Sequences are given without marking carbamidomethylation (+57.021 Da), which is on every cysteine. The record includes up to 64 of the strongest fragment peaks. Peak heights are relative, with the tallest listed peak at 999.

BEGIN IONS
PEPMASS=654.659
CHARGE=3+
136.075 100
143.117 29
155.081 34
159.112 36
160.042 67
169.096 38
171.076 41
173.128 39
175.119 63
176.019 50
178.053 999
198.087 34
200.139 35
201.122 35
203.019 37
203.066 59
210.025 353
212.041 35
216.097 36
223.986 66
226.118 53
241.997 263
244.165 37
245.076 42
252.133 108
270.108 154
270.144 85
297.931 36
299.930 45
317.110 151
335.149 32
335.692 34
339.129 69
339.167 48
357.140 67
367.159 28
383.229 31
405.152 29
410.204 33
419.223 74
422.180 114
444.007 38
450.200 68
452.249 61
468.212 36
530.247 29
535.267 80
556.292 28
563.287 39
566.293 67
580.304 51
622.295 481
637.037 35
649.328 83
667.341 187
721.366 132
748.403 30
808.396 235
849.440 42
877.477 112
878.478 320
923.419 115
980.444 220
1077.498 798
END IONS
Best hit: QSPATLSVTPGDSVSLSCR (confidence 0.99)
Mods: only the fixed ones; Elemental formula: C80H136N24O31S; Theoretical neutral mass: 1960.9524 Da; Intensity explained: 45%; Bond coverage: 11 of 18; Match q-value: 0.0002; Observed mass: 1960.955 Da
Ions assigned: y1 (175.12); b2-H2O (198.09); b2 (216.10); internal PAT-H2O (252.13); internal PGD (270.11); internal PAT (270.14); y2 (335.15); internal PGDS (357.14); b4-NH3 (367.16); internal PATL (383.23); y3-NH3 (405.15); y3 (422.18); b5-NH3 (468.21); y10-H2O²⁺ (530.25); y4 (535.27); b6-H2O (580.30); y5 (622.30); b7-H2O (667.34); y6 (721.37); y7 (808.40); y8 (923.42); y9 (980.44); y10 (1077.50)

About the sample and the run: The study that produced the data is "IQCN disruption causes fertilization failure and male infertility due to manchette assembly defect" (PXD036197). This sample is of Mus musculus origin. Sample conditions: strain: C57BL/6J; material: testis; time: 8 weeks of age; extract: calmodulin immunoprecipitation eluate. For digestion, trypsin was used. Measurements were performed with Q Exactive HF as the instrument. Multiply charged fragments may be listed at their singly charged m/z, since the data were charge-deconvoluted.